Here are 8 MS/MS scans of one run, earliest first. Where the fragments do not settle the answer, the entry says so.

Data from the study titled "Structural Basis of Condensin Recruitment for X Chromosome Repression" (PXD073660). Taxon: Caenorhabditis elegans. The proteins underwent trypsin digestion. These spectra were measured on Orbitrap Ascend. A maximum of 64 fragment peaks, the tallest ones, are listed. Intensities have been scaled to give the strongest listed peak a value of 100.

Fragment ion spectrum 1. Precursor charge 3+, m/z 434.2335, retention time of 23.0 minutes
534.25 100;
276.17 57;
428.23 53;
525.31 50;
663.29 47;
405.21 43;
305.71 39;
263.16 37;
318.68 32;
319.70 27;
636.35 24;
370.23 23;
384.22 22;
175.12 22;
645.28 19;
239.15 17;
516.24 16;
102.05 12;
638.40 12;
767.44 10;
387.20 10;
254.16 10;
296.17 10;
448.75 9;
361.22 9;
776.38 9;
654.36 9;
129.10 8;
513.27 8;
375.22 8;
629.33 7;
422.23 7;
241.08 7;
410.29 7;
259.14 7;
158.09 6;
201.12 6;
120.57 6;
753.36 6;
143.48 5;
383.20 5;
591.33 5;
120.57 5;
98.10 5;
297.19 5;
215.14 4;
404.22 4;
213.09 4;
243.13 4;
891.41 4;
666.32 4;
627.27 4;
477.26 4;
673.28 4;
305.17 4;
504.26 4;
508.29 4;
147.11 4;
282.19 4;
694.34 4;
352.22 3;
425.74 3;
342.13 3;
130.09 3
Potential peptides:
  (+26)-VRKDLEEETR 0.90
Protein's organism: Caenorhabditis elegans
Assigned peaks:
y4	534.25
y2	276.17
precursor-18^3	428.23
b4	525.31
y5	663.29
y3	405.21
b4^2	263.16
b5^2	319.70
b6^2	384.22
y1	175.12
y5-18	645.28
y4-18	516.24
E immonium	102.05
b5	638.40
b6	767.44
y3-18	387.20
b4-18^2	254.16
b7^2	448.75
y6	776.38
b8^2	513.27
b6-18^2	375.22
b3	410.29
y2-17	259.14
y1-17	158.09
a1	98.10
internal-LE-28	215.14
internal-LE	243.13
y7	891.41
b8-18^2	504.26
b4-17	508.29
b2	282.19

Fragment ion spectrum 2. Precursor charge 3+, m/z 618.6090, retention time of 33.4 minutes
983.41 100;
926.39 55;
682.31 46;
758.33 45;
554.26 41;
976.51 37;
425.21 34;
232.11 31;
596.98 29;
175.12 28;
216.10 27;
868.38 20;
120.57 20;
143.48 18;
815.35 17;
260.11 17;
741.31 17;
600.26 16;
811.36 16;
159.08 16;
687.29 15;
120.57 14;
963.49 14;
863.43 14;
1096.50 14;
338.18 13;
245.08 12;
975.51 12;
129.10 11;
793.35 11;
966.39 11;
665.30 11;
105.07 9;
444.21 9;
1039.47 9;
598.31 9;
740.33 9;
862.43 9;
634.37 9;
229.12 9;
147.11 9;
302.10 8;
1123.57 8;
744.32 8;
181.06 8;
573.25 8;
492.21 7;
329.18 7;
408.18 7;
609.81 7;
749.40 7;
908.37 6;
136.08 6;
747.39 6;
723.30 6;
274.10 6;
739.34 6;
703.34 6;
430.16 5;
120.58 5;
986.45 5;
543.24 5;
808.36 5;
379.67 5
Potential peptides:
  SQLDENAID(cam)EQESYR 0.55
  SQLDENAIDE(cam)QESYR 0.20
Too few site-determining ions to place the modification firmly.
Assigned peaks, assuming the first:
y7	983.41
y5	682.31
b7	758.33
y4	554.26
y3	425.21
y1	175.12
b2	216.10
b7-17	741.31
y6	811.36
b6	687.29
y8	1096.50
y2	338.18
internal-DE	245.08
y6-18	793.35
b4	444.21
internal-LD	229.12
internal-D(cam)E	302.10
b5	573.25
y7^2	492.21
b3	329.18
Y immonium	136.08
internal-D(cam)E-28	274.10
internal-D(cam)EQ	430.16
internal-ID(cam)EQ	543.24

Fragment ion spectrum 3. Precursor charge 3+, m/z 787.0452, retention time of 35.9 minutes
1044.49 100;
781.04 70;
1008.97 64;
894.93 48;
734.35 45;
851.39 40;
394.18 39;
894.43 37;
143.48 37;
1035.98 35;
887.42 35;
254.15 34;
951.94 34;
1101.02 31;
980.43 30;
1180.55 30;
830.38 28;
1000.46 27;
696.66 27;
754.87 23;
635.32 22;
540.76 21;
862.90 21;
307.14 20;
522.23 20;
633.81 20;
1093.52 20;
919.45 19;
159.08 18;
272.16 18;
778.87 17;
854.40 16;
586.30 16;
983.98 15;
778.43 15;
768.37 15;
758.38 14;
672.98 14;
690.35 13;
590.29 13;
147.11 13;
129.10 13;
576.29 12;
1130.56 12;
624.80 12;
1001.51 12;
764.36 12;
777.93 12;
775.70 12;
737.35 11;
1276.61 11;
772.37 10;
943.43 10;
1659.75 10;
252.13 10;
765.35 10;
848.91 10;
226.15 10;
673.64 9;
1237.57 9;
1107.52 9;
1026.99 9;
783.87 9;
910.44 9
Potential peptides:
  GTIANDKGEH(cam)VSIESEIQSC(cam)K 0.70
Assigned peaks:
y18^2	1044.49
precursor-18^3	781.04
y17^2	1008.97
y15^2 13C	894.93
y19^3	734.35
y7	851.39
y3	394.18
y15^2	894.43
y18-17^2	1035.98
b3-18	254.15
y16^2	951.94
y19^2	1101.02
y8	980.43
y10	1180.55
y14^2	830.38
y17-17^2	1000.46
y18^3	696.66
b14^2	754.87
y5	635.32
b10^2	540.76
b16^2	862.90
y2	307.14
y4	522.23
b12^2	633.81
y9	1093.52
b17^2	919.45
b2	159.08
b3	272.16
b13^2	690.35
b11^2	590.29
y1	147.11
y1-18	129.10
b12-18^2	624.80
y6	764.36
y12^2	737.35
y16-17^2	943.43
y14	1659.75
b19^2	1026.99
b17-18^2	910.44

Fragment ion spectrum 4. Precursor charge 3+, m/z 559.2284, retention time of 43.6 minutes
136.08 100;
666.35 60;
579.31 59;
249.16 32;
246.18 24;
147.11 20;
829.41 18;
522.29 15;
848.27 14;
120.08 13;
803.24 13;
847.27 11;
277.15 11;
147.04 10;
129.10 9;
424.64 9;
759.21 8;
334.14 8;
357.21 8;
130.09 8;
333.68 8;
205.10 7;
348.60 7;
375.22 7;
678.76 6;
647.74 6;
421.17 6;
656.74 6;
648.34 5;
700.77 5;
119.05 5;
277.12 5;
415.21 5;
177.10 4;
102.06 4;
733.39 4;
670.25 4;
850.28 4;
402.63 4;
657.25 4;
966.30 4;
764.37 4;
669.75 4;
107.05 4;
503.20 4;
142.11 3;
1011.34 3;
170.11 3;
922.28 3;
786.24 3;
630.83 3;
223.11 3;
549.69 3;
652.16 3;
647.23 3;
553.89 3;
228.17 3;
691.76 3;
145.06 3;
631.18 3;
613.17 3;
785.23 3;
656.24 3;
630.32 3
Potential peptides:
  YLTTEGEYSGFEVK, carrying an iron(III) ion in place of three protons (+52.911 Da) at an undetermined site 0.90
Protein's organism: Caenorhabditis elegans
Assigned peaks:
Y immonium	136.08
y6	666.35
y5	579.31
a2	249.16
y2	246.18
y1	147.11
y7	829.41
y4	522.29
F immonium	120.08
b7	847.27
b2	277.15
y1-18	129.10
internal-GFE	334.14
y3-18	357.21
y1-17	130.09
y6^2	333.68
internal-GF	205.10
y3	375.22
internal-SGFE	421.17
y6-18	648.34
internal-FE	277.12
y7^2	415.21
internal-GF-28	177.10
E immonium	102.06
y2-18	228.17
internal-SG	145.06

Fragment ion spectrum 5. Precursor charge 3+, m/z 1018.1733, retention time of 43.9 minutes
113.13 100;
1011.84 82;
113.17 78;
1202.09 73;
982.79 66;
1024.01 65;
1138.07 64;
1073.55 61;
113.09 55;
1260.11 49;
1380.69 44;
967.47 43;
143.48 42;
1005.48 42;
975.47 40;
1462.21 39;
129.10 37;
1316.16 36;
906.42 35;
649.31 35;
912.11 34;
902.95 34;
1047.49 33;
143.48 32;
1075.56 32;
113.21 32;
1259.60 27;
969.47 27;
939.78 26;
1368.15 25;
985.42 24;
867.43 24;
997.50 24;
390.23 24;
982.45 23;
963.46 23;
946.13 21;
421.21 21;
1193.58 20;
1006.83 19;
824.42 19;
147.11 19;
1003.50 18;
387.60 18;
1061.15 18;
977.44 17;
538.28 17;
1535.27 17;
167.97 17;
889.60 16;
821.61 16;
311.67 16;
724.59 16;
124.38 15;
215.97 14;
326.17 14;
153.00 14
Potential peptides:
  KYELDQEVIEASNTQEVTYRHQATAK as its M+1 isotope 0.99
Protein's organism: Caenorhabditis elegans
Assigned peaks:
precursor-18^3	1011.84
y21^2	1202.09
y18^2	1024.01
y20^2	1138.07
y19^2	1073.55
y24^2	1380.69
y17^2	967.47
b8	1005.48
y25^2	1462.21
y1-18	129.10
y23^2	1316.16
b7	906.42
b5	649.31
y16^2	902.95
y9	1075.56
y22^2	1259.60
y15^2	867.43
y4	390.23
b3	421.21
y21-17^2	1193.58
y1	147.11
y9^2	538.28

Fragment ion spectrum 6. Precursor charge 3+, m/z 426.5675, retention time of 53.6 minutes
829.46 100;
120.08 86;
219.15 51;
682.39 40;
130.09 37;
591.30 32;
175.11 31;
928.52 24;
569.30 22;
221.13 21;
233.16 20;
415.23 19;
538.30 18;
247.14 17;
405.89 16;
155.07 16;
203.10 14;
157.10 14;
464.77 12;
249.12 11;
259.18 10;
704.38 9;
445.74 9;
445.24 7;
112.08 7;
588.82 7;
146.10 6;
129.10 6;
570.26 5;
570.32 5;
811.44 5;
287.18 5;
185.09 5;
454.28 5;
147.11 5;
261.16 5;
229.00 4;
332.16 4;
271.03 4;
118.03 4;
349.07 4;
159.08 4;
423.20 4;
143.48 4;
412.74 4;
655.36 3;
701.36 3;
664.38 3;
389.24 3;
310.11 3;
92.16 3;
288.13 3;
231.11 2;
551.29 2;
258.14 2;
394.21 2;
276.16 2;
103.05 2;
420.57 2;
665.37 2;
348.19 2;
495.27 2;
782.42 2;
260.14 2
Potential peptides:
  TTFVFLDH(cam)LK 0.70
Assigned peaks:
y6	829.46
F immonium	120.08
internal-FV-28	219.15
y5	682.39
y1-17	130.09
a2	175.11
y7	928.52
y4	569.30
internal-TF-28	221.13
internal-FL-28	233.16
y6^2	415.23
y8^2	538.30
internal-FV	247.14
b2	203.10
y7^2	464.77
internal-TF	249.12
y9^2	588.82
y1-18	129.10
y6-18	811.44
b2-18	185.09
y3	454.28
y1	147.11
internal-FL	261.16
b3-18	332.16
internal-LDH(cam)	423.20
y5-18	664.38
internal-DH(cam)	310.11
internal-TF-18	231.11
y4-18	551.29
internal-FVF	394.21
precursor-18^3	420.57
y5-17	665.37
internal-TFV	348.19

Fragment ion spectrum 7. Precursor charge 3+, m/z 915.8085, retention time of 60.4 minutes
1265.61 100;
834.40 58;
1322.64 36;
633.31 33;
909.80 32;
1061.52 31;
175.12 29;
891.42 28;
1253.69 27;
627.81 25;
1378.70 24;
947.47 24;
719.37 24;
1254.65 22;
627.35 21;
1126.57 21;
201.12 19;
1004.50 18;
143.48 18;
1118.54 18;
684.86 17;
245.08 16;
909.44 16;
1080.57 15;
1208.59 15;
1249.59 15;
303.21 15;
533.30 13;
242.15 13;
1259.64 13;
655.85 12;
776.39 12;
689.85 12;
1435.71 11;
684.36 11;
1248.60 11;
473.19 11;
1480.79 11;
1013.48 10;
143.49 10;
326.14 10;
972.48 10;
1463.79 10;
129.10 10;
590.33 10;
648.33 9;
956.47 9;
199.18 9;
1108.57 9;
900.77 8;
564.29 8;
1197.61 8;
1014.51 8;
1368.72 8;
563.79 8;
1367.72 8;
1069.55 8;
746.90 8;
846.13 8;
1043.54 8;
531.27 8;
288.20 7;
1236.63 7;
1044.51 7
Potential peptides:
  EVDEINK(cam)QLQLLGFNIDADTEKR 0.70
Assigned peaks:
y11	1265.61
y7	834.40
y11^2	633.31
precursor-18^3	909.80
y9	1061.52
y1	175.12
b10^2	627.81
y12	1378.70
y8	947.47
y6	719.37
b9	1126.57
a2	201.12
b11^2 13C	684.86
internal-DE	245.08
y18^2	1080.57
y10	1208.59
y2	303.21
y4	533.30
internal-QL	242.15
y12^2	689.85
b11^2	684.36
y11-17	1248.60
b4	473.19
b12	1480.79
b8	1013.48
b3-18	326.14
y5	648.33
b9-18	1108.57
b9^2 13C	564.29
b11 13C	1368.72
b9^2	563.79
b11	1367.72
y9^2	531.27
b10-18	1236.63

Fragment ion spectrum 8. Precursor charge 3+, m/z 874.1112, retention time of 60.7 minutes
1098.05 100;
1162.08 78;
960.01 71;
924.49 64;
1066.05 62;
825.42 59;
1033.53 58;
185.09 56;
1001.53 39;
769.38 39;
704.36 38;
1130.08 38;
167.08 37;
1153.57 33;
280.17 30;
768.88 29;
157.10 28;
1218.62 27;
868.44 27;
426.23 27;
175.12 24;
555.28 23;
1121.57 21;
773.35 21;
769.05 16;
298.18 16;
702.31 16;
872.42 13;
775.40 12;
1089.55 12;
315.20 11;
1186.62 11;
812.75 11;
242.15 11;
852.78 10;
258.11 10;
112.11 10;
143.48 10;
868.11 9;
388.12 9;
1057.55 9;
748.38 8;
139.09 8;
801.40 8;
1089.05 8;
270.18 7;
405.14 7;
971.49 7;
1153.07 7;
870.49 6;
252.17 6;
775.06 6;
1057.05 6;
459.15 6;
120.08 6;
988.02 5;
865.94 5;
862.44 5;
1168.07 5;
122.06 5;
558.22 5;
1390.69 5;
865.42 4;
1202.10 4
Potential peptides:
  (+26)-ASIQEM(ox)AVVLEGAQC(cam)IIGYRVDR 0.90
Protein's organism: Caenorhabditis elegans
Assigned peaks:
y19^2	1098.05
y20^2	1162.08
y17^2	960.01
y16^2	924.49
y19-64^2	1066.05
y14^2	825.42
y18^2	1033.53
b2	185.09
y18-64^2	1001.53
y13^2 13C	769.38
y12^2	704.36
y20-64^2	1130.08
b2-18	167.08
y20-17^2	1153.57
b3-18	280.17
y13^2	768.88
a2	157.10
y21^2	1218.62
precursor-17^3	868.44
b4	426.23
y1	175.12
b5	555.28
b7	773.35
b3	298.18
b6	702.31
b8	872.42
y20^3 13C	775.40
y19-17^2	1089.55
y21-64^2	1186.62
y21^3	812.75
internal-IQ	242.15
precursor-64^3	852.78
internal-QE	258.11
precursor-18^3	868.11
y19-18^2	1089.05
a3	270.18
internal-QEM(ox)	405.14
b9	971.49
y20-18^2	1153.07
y20^3	775.06
y12-17	1390.69